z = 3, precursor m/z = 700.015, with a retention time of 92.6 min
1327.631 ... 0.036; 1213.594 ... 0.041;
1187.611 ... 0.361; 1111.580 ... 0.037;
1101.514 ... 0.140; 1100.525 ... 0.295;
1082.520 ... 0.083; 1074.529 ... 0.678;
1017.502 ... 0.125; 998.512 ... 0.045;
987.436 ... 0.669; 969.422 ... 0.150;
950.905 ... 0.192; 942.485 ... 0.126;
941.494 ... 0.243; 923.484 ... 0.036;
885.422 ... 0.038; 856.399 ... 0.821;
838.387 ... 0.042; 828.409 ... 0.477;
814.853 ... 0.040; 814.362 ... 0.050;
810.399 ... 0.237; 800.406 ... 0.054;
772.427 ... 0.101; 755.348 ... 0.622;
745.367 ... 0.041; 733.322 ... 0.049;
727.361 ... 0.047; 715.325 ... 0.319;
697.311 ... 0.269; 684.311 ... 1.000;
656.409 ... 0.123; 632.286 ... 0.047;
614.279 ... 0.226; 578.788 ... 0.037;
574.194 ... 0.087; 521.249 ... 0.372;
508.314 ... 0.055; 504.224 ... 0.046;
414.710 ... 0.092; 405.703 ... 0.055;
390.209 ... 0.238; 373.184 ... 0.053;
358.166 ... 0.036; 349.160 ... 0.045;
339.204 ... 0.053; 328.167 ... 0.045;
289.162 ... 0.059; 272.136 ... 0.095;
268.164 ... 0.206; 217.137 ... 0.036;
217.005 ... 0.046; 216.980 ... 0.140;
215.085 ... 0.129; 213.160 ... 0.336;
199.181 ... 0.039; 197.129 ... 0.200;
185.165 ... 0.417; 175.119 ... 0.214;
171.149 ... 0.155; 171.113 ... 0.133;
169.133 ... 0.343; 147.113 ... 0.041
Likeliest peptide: AVPVAGSSDTLLMTAYMTNR
Estimated probability: 99%
Runners-up: none found
Modified residues: none
Calculated monoisotopic mass: 2097.0235 Da
Share of listed intensity explained: 50%
Bonds covered: 12 of 19
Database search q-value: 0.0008
Protein match: Levansucrase (ftf, P11701)
Species: Streptococcus mutans
Observed mass: 2097.023 Da
Termini: one end was not made by the enzyme
Residues whose order the peaks leave open: A1-V2, V4-T10
Marked peaks:
169.133 internal VP-CO
171.113 b2
175.119 y1
197.129 internal VP
268.164 b3
272.136 y2-NH3
289.162 y2
373.184 y3-NH3
390.209 y3
504.224 y4-NH3
521.249 y4
684.311 y5
755.348 y6
838.387 y7-H2O
856.399 y7
885.422 b10
969.422 y8-H2O
987.436 y8
998.512 b11
1082.520 y9-H2O
1100.525 y9
1111.580 b12
1213.594 y10

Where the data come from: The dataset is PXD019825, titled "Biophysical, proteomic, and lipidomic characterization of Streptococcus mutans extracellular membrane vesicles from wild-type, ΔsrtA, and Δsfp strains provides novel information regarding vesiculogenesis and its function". The sample under study is from Streptococcus mutans serotype C. Conditions of this sample: material: cytoplasmic membrane; medium: Terleckyj defined medium; genotype: sfp deletion. Digestion enzyme: trypsin. The experiment used Q Exactive HF as its mass spectrometer.